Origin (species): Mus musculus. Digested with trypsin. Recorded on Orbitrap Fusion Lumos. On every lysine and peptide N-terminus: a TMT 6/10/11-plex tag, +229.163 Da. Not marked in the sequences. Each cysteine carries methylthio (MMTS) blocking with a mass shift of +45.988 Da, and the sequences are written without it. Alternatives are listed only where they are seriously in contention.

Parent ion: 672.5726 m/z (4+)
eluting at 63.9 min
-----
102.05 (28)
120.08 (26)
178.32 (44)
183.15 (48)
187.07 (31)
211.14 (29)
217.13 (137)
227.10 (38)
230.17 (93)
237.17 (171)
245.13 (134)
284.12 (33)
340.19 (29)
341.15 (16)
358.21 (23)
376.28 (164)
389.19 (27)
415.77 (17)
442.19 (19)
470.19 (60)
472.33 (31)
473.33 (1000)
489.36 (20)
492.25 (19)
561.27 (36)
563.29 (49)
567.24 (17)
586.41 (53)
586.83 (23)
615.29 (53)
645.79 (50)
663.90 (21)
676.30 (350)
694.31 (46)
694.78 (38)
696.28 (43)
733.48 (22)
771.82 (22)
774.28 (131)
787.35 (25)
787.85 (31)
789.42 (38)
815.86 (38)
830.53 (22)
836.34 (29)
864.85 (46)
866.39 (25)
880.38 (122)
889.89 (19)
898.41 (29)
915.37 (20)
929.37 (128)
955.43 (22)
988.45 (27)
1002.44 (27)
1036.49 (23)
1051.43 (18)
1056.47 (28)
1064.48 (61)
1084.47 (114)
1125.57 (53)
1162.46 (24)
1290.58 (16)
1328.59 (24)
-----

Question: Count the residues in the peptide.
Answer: Residue count: 20.

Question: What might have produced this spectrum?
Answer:
#1 CLS[Phospho]DPGPHPEPGEGEPFIPK [99%]

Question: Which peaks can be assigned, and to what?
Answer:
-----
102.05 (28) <imm(E)>
120.08 (26) <imm(F)>
178.32 (44) <?>
183.15 (48) <internal IP-CO>
187.07 (31) <internal GE>
211.14 (29) <internal IP>
217.13 (137) <internal PF-CO>
227.10 (38) <internal PE>
230.17 (93) <cleaved tag>
237.17 (171) <y2(2+)>
245.13 (134) <internal PF>
284.12 (33) <internal EPG>
340.19 (29) <?>
341.15 (16) <internal PGEG>
358.21 (23) <internal PFI>
376.28 (164) <y1>
389.19 (27) <internal PGPH>
415.77 (17) <y5(2+)>
442.19 (19) <?>
470.19 (60) <internal PGEGE>
472.33 (31) <?>
473.33 (1000) <y2>
489.36 (20) <?>
492.25 (19) <b2>
561.27 (36) <b3-H3PO4>
563.29 (49) <?>
567.24 (17) <internal PEPGEG>
586.41 (53) <y3>
586.83 (23) <?>
615.29 (53) <internal PGPHPE>
645.79 (50) <b10-H3PO4(2+)>
663.90 (21) <?>
676.30 (350) <b4-H3PO4>
694.31 (46) <?>
694.78 (38) <b10(2+)>
696.28 (43) <?>
733.48 (22) <y4>
771.82 (22) <b12(2+)>
774.28 (131) <b4>
787.35 (25) <b13-H3PO4(2+)>
787.85 (31) <b13-H3PO4(2+) 13C>
789.42 (38) <?>
815.86 (38) <b14-H3PO4(2+)>
830.53 (22) <y5>
836.34 (29) <b13(2+)>
864.85 (46) <b14(2+)>
866.39 (25) <?>
880.38 (122) <b15-H3PO4(2+)>
889.89 (19) <?>
898.41 (29) <?>
915.37 (20) <?>
929.37 (128) <b15(2+)>
955.43 (22) <?>
988.45 (27) <?>
1002.44 (27) <b17-H3PO4(2+)>
1036.49 (23) <?>
1051.43 (18) <b17(2+)>
1056.47 (28) <?>
1064.48 (61) <b8-H3PO4>
1084.47 (114) <?>
1125.57 (53) <?>
1162.46 (24) <b8>
1290.58 (16) <b10-H3PO4>
1328.59 (24) <?>
-----